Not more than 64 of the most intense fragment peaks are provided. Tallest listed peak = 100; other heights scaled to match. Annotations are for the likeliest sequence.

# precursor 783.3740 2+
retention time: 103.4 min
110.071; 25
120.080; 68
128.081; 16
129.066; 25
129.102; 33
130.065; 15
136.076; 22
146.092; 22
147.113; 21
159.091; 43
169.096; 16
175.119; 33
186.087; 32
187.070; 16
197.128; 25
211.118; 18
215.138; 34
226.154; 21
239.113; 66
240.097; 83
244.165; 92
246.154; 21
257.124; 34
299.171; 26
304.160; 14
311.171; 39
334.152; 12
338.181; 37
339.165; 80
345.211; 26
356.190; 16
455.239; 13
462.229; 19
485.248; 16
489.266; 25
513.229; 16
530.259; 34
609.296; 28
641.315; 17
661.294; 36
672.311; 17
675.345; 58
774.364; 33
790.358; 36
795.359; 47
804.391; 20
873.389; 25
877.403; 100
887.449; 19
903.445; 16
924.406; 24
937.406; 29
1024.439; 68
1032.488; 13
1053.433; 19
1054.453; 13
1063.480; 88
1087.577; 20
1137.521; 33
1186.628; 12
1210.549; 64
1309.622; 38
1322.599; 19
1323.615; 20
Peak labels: 147.113 (y1), 244.165 (y2), 345.211 (y3), 489.266 (y5), 675.345 (y6), 877.403 (y8), 1063.480 (y9), 1210.549 (y10), 1309.622 (y11), 257.124 (b2), 356.190 (b3), 129.102 (y1-H2O), 226.154 (y2-H2O), 239.113 (b2-H2O), 240.097 (b2-NH3), 339.165 (b3-NH3), 485.248 (b4-H2O), 672.311 (b5-NH3), 873.389 (b7-H2O), 774.364 (prec-H2O++), 334.152 (internal-FW), 120.080 (imm F), 159.091 (imm W)
Top hit: QQVFWSDWGSTPK (99%)
Mods: none
Elemental formula: C73H100N18O21
Calculated monoisotopic mass: 1564.7310 Da
Precursor error: +1.5 ppm
Cleavages seen: 9 of 12
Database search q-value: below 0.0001
From protein: SRCR domain-containing protein (MEDL_61349, A0A8S3UZ69)
Position in protein: 63-75
Taxon: Mytilus edulis
Order not shown by the fragments: S6-D7, G9-S10
Probable co-eluting peptide: AFVHWYVGEGM(+15.99)EEGEFSEAR/3 at m/z 782.68, with 175.119 (y1), 246.154 (y2), 455.239 (b4), 462.229 (y4), 609.296 (y5), 641.315 (b5), 795.359 (y7), 903.445 (b7), 924.406 (y8)

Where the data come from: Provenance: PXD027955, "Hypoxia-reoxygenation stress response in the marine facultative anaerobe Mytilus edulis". Species: Mytilus edulis. The sample: material: digestive gland mitochondria; extract: phosphoprotein enrichment; treatment: normoxic control. Enzyme used for proteolysis: trypsin. MS used: Q Exactive.